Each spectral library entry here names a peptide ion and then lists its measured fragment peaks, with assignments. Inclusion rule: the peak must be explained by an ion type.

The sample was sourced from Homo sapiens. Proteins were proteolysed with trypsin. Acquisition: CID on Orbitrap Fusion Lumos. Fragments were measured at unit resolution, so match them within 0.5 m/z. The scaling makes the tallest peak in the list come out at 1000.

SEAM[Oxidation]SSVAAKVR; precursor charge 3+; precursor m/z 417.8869
    189.0:82 a2+
    217.0:135 b2+
    288.1:22 b3+
    409.0:115 y8++
    482.9:113 y9++
    518.4:1000 y10++
Confidence in the match: very likely, 90%